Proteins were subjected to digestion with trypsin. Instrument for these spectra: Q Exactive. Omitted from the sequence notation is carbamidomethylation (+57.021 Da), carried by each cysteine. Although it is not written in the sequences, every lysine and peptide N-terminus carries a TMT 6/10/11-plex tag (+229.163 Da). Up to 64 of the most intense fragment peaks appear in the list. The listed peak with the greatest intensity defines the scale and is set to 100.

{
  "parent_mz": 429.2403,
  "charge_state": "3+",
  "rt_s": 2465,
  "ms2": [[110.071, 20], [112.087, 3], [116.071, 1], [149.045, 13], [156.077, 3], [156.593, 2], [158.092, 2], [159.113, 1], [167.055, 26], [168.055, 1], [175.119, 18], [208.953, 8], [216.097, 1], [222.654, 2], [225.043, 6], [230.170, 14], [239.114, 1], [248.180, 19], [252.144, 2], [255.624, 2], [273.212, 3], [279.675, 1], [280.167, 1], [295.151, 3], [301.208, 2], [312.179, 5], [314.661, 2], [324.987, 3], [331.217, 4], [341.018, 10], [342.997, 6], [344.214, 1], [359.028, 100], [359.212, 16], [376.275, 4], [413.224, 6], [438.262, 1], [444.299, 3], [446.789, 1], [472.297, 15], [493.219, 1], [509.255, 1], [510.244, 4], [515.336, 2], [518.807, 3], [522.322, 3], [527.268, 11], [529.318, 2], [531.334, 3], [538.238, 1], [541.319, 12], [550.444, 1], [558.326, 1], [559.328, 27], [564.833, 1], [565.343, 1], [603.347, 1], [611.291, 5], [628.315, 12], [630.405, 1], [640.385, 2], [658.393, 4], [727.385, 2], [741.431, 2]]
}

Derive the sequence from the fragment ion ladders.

The precursor is at m/z 429.2403, its charge is 3+, and its neutral mass is 1284.699 Da.

y series from the C-terminal end, starting value H2O + H+ (19.018):
y1 175.119: +156.101 = R
y2 312.179: +137.060 = H
y3 413.224: +101.045 = T
y4 527.268: +114.044 = N
y5 628.315: +101.047 = T
y6 727.385: +99.070 = V
End of the y ladder to MH+: 558.32 = an unresolved gap

The b ions, taken from the N-terminus, build up from a proton (1.007):
b1 359.212: +358.205 = E with the terminal +229.16
b2 472.297: +113.085 = L/I
b3 559.328: +87.031 = S
b4 658.393: +99.065 = V

The matched sequence, EISVTNTHR, has a theoretical mass of 1284.699 Da. These steps cannot tell L from I.

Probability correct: 99%
Interpreted peaks: 110.071 (imm. H); 112.087 (imm. R-NH3); 156.593 (y2++); 158.092 (y1-NH3); 175.119 (y1); 216.097 (internal TN); 230.170 (intact tag); 239.114 (internal TH); 255.624 (y4-NH3++); 295.151 (y2-NH3); 312.179 (y2); 314.661 (y5++); 331.217 (a1); 359.212 (b1); 413.224 (y3); 444.299 (a2); 472.297 (b2); 509.255 (y4-H2O); 510.244 (y4-NH3); 527.268 (y4); 531.334 (a3); 541.319 (b3-H2O); 559.328 (b3); 611.291 (y5-NH3); 628.315 (y5); 630.405 (a4); 640.385 (b4-H2O); 658.393 (b4); 727.385 (y6); 741.431 (b5-H2O)